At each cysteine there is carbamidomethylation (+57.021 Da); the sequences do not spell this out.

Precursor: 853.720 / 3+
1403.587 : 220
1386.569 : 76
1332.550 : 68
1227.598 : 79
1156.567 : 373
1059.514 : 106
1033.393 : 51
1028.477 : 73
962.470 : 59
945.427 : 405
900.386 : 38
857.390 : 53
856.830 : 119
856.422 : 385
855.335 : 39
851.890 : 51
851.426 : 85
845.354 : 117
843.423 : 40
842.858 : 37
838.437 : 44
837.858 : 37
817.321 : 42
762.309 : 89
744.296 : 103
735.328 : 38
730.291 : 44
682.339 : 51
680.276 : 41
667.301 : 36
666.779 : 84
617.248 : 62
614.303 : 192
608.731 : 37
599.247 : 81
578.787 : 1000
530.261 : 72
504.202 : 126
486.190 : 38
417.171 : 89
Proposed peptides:
- SSNQSPNQM[+15.9949]NEVAPPPSVEEVM[+15.9949]R (probable, 90%)
Modifications: oxidation on M9 and oxidation on M22
Molecular formula: C103H167N31O41S2
Calculated monoisotopic mass: 2558.1377 Da
Explained intensity: 62%
Bonds covered: 6 of 22
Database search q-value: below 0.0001
Observed mass: 2558.138 Da
Order not fixed by the main ion series: S1-Q4, P6-V12, P16-R23
Fragment assignments: 417.17 (b4), 486.19 (b5-H2O), 504.20 (b5), 530.26 (y9++), 578.79 (y10++), 614.30 (y11++), 945.43 (y8-NH3), 962.47 (y8), 1028.48 (y18++), 1059.51 (y9), 1156.57 (y10), 1227.60 (y11), 1332.55 (b12), 1386.57 (b13-NH3), 1403.59 (b13)

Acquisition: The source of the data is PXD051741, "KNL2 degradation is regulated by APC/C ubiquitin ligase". The sample derives from Arabidopsis thaliana. The protease used was trypsin. The mass spectrometer used for acquisition was maXis.